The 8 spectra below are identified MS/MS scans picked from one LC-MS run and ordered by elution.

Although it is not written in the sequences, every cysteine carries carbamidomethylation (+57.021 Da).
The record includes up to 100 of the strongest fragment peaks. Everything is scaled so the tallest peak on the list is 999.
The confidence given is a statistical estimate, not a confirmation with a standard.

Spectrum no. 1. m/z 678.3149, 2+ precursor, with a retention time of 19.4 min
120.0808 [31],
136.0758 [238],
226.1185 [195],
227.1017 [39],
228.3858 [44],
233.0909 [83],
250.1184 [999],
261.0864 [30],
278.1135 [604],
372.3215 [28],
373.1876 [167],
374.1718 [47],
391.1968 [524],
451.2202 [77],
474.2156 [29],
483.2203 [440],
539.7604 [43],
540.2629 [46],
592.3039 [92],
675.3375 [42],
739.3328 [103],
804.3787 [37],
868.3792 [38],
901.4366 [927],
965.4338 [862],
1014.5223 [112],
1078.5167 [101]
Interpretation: NYLPEM(+15.99)TTNTR
Posterior probability: 0.99
Taxon: Caulobacter vibrioides; Residues whose order the peaks leave open: N1-Y2, T7-R11
Assigned peaks: 592.3039 y5 | 739.3328 y6 | 868.3792 y7 | 965.4338 y8 | 483.2203 y8 2+ | 1078.5167 y9 | 539.7604 y9 2+ | 278.1135 b2 | 391.1968 b3 | 675.3375 y6-CH4SO | 804.3787 y7-CH4SO | 901.4366 y8-CH4SO | 451.2202 y8-CH4SO 2+ | 474.2156 y8-H2O 2+ | 1014.5223 y9-CH4SO | 261.0864 b2-NH3 | 373.1876 b3-H2O | 374.1718 b3-NH3 | 250.1184 a2 | 227.1017 internal-PE | 136.0758 immonium Y | 540.2629 y9 2+ isotope

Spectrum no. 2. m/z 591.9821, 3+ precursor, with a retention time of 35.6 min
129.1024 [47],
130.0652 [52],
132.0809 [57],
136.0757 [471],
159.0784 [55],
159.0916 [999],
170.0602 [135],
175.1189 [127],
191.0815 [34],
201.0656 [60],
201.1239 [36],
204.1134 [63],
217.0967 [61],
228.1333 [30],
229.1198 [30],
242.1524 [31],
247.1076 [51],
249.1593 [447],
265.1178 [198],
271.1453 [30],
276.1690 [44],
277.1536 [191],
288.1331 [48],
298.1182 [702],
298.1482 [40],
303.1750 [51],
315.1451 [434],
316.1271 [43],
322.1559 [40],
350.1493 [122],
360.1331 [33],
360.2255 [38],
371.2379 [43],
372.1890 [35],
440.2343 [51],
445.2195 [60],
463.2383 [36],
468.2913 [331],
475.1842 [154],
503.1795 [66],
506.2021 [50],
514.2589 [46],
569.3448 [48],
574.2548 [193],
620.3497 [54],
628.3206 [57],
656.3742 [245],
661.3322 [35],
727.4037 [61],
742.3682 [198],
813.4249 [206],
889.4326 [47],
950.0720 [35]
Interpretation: WLKGDAAAFSASTPPVR
Posterior probability: 0.90
Taxon: Caulobacter vibrioides; Residues whose order the peaks leave open: W1-A8, F9-S10, P15-V16
Assigned peaks: 175.1189 y1 | 371.2379 y3 | 468.2913 y4 | 569.3448 y5 | 656.3742 y6 | 727.4037 y7 | 813.4249 b8 | 276.1690 y5-H2O 2+ | 742.3682 b15-NH3 2+ | 372.1890 internal-KGDA | 159.0916 immonium W

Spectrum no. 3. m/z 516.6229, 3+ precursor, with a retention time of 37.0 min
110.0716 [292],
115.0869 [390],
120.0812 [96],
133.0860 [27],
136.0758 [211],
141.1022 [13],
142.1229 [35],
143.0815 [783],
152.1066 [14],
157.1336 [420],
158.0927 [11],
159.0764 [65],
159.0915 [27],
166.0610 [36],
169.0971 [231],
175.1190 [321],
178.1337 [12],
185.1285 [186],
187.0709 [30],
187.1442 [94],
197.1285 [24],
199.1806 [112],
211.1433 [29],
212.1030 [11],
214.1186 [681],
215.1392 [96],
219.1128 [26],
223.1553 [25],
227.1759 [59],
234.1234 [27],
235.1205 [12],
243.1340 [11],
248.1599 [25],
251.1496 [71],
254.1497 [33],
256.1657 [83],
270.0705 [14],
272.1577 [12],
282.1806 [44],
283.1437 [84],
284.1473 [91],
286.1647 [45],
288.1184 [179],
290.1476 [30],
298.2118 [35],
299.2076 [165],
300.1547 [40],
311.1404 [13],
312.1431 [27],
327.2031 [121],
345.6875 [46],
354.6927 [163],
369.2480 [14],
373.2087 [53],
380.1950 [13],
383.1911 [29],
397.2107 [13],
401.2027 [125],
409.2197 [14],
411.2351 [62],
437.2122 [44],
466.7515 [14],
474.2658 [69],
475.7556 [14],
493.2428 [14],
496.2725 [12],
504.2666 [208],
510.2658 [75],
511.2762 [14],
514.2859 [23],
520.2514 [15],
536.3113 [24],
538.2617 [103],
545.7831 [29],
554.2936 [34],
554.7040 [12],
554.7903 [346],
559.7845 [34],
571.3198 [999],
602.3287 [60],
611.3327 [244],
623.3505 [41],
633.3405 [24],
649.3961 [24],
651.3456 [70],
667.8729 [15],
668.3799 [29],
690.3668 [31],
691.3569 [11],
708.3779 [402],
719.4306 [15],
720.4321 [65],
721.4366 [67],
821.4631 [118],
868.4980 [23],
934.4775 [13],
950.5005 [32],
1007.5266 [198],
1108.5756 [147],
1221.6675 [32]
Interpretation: AAAILTGEIHPALDR
Posterior probability: 0.99
Taxon: Caulobacter vibrioides; Residues whose order the peaks leave open: A12-L13
Assigned peaks: 175.1190 y1 | 290.1476 y2 | 474.2658 y4 | 571.3198 y5 | 286.1647 y5 2+ | 708.3779 y6 | 354.6927 y6 2+ | 821.4631 y7 | 411.2351 y7 2+ | 950.5005 y8 | 475.7556 y8 2+ | 1007.5266 y9 | 504.2666 y9 2+ | 1108.5756 y10 | 554.7903 y10 2+ | 1221.6675 y11 | 611.3327 y11 2+ | 667.8729 y12 2+ | 143.0815 b2 | 214.1186 b3 | 327.2031 b4 | 158.0927 y1-NH3 | 554.2936 y5-NH3 | 690.3668 y6-H2O | 691.3569 y6-NH3 | 345.6875 y6-H2O 2+ | 466.7515 y8-H2O 2+ | 545.7831 y10-H2O 2+ | 602.3287 y11-H2O 2+ | 115.0869 a2 | 299.2076 a4 | 141.1022 internal-PA-CO | 157.1336 internal-AI-CO | 159.0764 internal-TG | 169.0971 internal-PA | 185.1285 internal-AI | 187.0709 internal-GE | 187.1442 internal-LT-CO | 197.1285 internal-LT-H2O | 199.1806 internal-IL-CO | 215.1392 internal-LT | 223.1553 internal-IH-CO | 227.1759 internal-IL | 235.1205 internal-HP | 243.1340 internal-EI | 251.1496 internal-IH | 256.1657 internal-AAI | 282.1806 internal-PAL | 288.1184 internal-TGE | 298.2118 internal-AIL | 300.1547 internal-GEI | 369.2480 internal-AAIL | 380.1950 internal-EIH | 397.2107 internal-PALD | 401.2027 internal-LTGE | 437.2122 internal-GEIH | 110.0716 immonium H

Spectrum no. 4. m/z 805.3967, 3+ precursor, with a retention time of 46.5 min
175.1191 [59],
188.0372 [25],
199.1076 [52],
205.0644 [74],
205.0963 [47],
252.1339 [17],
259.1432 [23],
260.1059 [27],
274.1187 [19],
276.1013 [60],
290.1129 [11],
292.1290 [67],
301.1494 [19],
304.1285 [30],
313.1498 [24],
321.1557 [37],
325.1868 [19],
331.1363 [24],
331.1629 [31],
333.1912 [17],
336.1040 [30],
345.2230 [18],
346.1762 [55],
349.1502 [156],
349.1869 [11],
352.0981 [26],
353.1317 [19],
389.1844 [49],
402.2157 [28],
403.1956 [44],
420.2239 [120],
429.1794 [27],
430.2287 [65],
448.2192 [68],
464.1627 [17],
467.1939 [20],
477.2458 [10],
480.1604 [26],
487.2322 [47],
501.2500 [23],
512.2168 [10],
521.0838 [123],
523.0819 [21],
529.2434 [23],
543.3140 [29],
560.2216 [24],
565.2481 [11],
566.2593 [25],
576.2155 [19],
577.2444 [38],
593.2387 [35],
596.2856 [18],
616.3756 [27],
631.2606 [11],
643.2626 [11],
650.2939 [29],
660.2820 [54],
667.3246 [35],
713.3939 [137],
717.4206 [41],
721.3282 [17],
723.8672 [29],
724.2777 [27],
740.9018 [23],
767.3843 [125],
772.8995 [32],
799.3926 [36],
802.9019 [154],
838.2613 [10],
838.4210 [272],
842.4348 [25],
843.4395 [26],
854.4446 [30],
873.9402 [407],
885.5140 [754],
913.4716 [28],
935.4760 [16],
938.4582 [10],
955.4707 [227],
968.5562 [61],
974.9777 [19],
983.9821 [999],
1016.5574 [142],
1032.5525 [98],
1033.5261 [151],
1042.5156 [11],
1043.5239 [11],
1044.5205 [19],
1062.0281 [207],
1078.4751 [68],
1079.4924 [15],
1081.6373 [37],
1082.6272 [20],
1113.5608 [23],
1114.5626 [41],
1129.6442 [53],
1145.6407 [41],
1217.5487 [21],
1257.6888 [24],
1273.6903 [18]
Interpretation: SGFGVGYAAASLVRPTGQMAASCR
Posterior probability: 0.99
Taxon: Caulobacter vibrioides; Residues whose order the peaks leave open: S1-F3, V13-R14, P15-C23
Assigned peaks: 175.1191 y1 | 1078.4751 y10 | 667.3246 y12 2+ | 723.8672 y13 2+ | 767.3843 y14 2+ | 802.9019 y15 2+ | 838.4210 y16 2+ | 873.9402 y17 2+ | 955.4707 y18 2+ | 983.9821 y19 2+ | 1062.0281 y21 2+ | 292.1290 b3 | 349.1502 b4 | 448.2192 b5 | 1217.5487 y11-NH3 | 974.9777 y19-H2O 2+ | 274.1187 b3-H2O | 331.1363 b4-H2O | 487.2322 b6-H2O | 650.2939 b7-H2O | 721.3282 b8-H2O | 321.1557 a4 | 420.2239 a5 | 799.3926 precursor-H2O 3+ | 199.1076 internal-PT | 205.0963 internal-GF | 260.1059 internal-QM | 301.1494 internal-AAAS

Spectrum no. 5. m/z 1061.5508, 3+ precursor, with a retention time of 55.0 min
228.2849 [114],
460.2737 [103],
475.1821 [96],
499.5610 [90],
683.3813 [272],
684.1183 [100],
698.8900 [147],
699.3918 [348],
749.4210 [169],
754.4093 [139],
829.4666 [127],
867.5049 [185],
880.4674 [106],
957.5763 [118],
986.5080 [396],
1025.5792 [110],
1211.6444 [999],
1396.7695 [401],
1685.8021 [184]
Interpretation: AAGRDVIALSAGEPDFDTPDNIKNAAIEAIK
Posterior probability: 0.90
Taxon: Caulobacter vibrioides; Residues whose order the peaks leave open: A1-I7, S10-A11, G12-E13, P14-D15, F16-D17, P19-I22, N24-I27, E28-K31
Assigned peaks: 460.2737 y4 | 829.4666 y8 | 957.5763 y9 | 1396.7695 y13 | 698.8900 y13 2+ | 749.4210 y14 2+ | 880.4674 y16 2+ | 986.5080 y18 2+ | 683.3813 b7 | 754.4093 b8 | 867.5049 b9 | 1025.5792 b11 | 1211.6444 b13 | 1685.8021 b17 | 475.1821 internal-PDFD

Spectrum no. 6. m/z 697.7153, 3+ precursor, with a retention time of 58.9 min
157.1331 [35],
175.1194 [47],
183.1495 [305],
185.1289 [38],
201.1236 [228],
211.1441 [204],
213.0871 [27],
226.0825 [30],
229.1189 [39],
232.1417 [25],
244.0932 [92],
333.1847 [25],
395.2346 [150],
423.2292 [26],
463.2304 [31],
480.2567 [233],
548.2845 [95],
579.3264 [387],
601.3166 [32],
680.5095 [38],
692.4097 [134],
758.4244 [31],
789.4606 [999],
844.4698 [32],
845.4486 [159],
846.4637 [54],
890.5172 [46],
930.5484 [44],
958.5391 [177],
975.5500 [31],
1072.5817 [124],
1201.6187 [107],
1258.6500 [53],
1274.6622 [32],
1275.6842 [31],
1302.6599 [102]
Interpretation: DLYRPLSLNETPIVFTGR
Posterior probability: 0.99
Residues whose order the peaks leave open: D1-L2, Y3-R4, P5-L6
Assigned peaks: 175.1194 y1 | 232.1417 y2 | 333.1847 y3 | 480.2567 y4 | 579.3264 y5 | 692.4097 y6 | 789.4606 y7 | 395.2346 y7 2+ | 890.5172 y8 | 229.1189 b2 | 548.2845 b4 | 758.4244 b6 | 845.4486 b7 | 423.2292 b7 2+ | 958.5391 b8 | 1072.5817 b9 | 1201.6187 b10 | 601.3166 b10 2+ | 1302.6599 b11 | 463.2304 y4-NH3 | 201.1236 a2 | 930.5484 a8 | 183.1495 internal-PL-CO | 211.1441 internal-PL | 226.0825 internal-NE-H2O | 244.0932 internal-NE

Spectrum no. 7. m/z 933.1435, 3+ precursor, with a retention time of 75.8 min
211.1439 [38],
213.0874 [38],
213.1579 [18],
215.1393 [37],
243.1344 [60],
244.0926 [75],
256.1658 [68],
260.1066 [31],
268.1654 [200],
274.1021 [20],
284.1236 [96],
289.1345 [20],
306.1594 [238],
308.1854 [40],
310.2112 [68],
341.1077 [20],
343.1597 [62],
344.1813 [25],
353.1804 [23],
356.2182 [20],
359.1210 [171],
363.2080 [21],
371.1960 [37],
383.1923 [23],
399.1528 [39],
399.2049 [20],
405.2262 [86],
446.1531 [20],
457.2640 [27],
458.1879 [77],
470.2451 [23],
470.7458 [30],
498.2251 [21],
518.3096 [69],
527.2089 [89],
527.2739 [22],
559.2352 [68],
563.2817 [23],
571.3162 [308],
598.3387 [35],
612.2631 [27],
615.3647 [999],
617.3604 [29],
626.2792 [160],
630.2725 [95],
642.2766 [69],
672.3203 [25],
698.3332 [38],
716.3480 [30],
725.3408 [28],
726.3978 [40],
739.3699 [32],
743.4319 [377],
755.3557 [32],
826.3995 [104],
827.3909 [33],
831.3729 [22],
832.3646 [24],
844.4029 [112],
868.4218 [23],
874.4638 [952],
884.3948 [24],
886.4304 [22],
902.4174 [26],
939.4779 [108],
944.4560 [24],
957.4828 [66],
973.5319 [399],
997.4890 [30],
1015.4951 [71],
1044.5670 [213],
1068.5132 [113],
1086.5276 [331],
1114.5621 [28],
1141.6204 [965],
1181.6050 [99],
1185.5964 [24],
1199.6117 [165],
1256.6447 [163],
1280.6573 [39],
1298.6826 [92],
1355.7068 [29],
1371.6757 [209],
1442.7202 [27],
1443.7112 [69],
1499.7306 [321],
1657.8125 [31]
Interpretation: ALADSGDLTLELVGADDPAVMQPLVMR
Posterior probability: 0.99
Taxon: Caulobacter vibrioides; Residues whose order the peaks leave open: A1-A3, S5-D7, L8-T9, M26-R27
Assigned peaks: 306.1594 y2 | 405.2262 y3 | 518.3096 y4 | 615.3647 y5 | 308.1854 y5 2+ | 743.4319 y6 | 874.4638 y7 | 973.5319 y8 | 1044.5670 y9 | 1141.6204 y10 | 571.3162 y10 2+ | 1256.6447 y11 | 1371.6757 y12 | 1442.7202 y13 | 1499.7306 y14 | 256.1658 b3 | 371.1960 b4 | 630.2725 b7 | 844.4029 b9 | 957.4828 b10 | 1086.5276 b11 | 1199.6117 b12 | 1298.6826 b13 | 1355.7068 b14 | 289.1345 y2-NH3 | 598.3387 y5-NH3 | 726.3978 y6-NH3 | 353.1804 b4-H2O | 612.2631 b7-H2O | 725.3408 b8-H2O | 826.3995 b9-H2O | 939.4779 b10-H2O | 1068.5132 b11-H2O | 1181.6050 b12-H2O | 1280.6573 b13-H2O | 211.1439 internal-PL | 213.0874 internal-DP | 213.1579 internal-LV | 215.1393 internal-LT | 243.1344 internal-LE | 244.0926 internal-GAD | 260.1066 internal-MQ | 268.1654 internal-PAV | 274.1021 internal-ADS | 284.1236 internal-DPA | 310.2112 internal-PLV | 343.1597 internal-VGAD | 344.1813 internal-TLE | 356.2182 internal-LEL | 359.1210 internal-GADD | 383.1923 internal-DPAV | 399.1528 internal-ADDP | 399.2049 internal-PAVM | 457.2640 internal-LTLE | 470.2451 internal-MQPL

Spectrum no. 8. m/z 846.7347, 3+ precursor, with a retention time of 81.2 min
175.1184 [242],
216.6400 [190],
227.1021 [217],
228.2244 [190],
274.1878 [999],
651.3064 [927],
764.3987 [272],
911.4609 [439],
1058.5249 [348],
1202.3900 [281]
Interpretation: SAGVGDTVYFGPEAEFFIFDDVR
Posterior probability: 0.90
Taxon: Caulobacter vibrioides; Residues whose order the peaks leave open: S1-E15, F19-D21
Assigned peaks: 175.1184 y1 | 274.1878 y2 | 651.3064 y5 | 764.3987 y6 | 911.4609 y7 | 1058.5249 y8 | 227.1021 internal-PE

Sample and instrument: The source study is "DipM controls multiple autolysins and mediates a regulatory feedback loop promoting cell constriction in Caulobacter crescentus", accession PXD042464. Sample source (organism): Caulobacter vibrioides. The sample: strain: NA1000 derivative; material: cells; extract: anti-FLAG co-immunoprecipitation after formaldehyde crosslinking. Peptides were produced with trypsin as the protease. Measured on Q Exactive Plus (HCD).